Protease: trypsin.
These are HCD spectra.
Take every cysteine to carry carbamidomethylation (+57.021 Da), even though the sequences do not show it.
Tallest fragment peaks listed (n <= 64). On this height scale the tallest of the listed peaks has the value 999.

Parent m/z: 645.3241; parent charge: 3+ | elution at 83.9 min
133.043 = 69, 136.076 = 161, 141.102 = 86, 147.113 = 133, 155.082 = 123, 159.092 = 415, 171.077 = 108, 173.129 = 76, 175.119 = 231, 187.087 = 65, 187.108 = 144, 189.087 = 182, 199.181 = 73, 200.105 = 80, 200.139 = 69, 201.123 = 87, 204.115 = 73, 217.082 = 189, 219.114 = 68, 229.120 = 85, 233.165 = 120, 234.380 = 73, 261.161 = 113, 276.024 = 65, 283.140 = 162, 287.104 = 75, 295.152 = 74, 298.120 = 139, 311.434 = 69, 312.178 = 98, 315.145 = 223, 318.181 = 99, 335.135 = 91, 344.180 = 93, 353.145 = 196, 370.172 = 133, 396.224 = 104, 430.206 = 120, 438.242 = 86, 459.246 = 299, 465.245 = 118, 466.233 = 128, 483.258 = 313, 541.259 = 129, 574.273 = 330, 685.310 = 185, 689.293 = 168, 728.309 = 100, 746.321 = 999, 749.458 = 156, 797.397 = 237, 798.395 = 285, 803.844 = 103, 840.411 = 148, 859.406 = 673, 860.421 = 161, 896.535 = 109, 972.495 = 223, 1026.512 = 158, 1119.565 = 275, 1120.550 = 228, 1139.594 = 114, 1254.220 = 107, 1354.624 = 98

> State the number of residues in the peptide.
16 residues.

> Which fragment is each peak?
{"y1 +R": 175.119, "y2 +H": 312.178, "y3 +F": 459.246, "y4 +D": 574.273, "y6 +GN[Deamidated]": 746.321, "y7 +L": 859.406, "y7^2": 430.206, "y8 +L": 972.495, "y9 +F": 1119.565, "b2 +QA": 200.105, "y2-NH3": 295.152, "y6-H2O": 728.309, "b4-H2O": 370.172, "b5-H2O": 483.258, "b7-H2O": 797.397, "int. ST-H2O": 171.077, "int. ST": 189.087, "int. FL-CO": 233.165, "int. FL": 261.161, "int. WQ": 315.145, "imm. W": 159.092}

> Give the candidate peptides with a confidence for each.
QASTIWQFLLGN[Deamidated]DFHR 99%

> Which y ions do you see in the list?
y1, y2, y3, y4, y6, y7, y8 and y9.